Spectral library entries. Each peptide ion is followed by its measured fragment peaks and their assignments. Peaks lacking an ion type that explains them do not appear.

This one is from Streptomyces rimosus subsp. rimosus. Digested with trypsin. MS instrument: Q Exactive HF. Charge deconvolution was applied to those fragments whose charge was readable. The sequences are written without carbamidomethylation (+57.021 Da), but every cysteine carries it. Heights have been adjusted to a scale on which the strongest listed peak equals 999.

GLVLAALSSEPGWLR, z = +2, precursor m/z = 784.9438
143.12  136 = a2, 159.09  176 = Imm-W, 171.11  269 = b2, 175.12  378 = y1,
185.13  127 = int LA, 185.17  87 = int LV-CO, 201.13  101 = int LS, 213.16  98 = int LV,
256.17  116 = int LAA, 270.18  549 = b3, 284.20  124 = int VLA, 355.24  99 = int VLAA,
383.26  107 = b4, 454.30  134 = b5, 525.34  219 = b6, 549.29  129 = y10-H2O++,
611.33  110 = y5-NH3, 628.36  888 = y5, 757.41  153 = y6, 844.43  460 = y7,
931.47  999 = y8, 1044.55  660 = y9, 1115.59  699 = y10, 1186.62  638 = y11,
1299.72  114 = y12
Assignment confidence: 0.99

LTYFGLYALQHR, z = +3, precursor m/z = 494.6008
110.07  707 = Imm-H, 120.08  457 = Imm-F, 136.08  999 = Imm-Y, 143.12  87 = int GL-CO,
158.09  79 = y1-NH3, 171.11  52 = int GL, 175.12  574 = y1, 185.13  42 = int AL,
187.14  297 = a2, 197.13  113 = b2-H2O, 207.11  61 = int YA-CO, 215.14  703 = b2,
235.11  160 = int YA, 237.12  260 = int TY-CO, 265.12  121 = int TY, 283.14  318 = int YF-CO,
311.14  130 = int YF, 312.18  95 = y2, 368.16  185 = int YFG, 394.21  66 = y6++,
440.24  126 = y3, 553.32  362 = y4, 624.36  458 = y5, 787.42  685 = y6,
900.51  64 = y7, 957.53  450 = y8
Assignment confidence: 0.99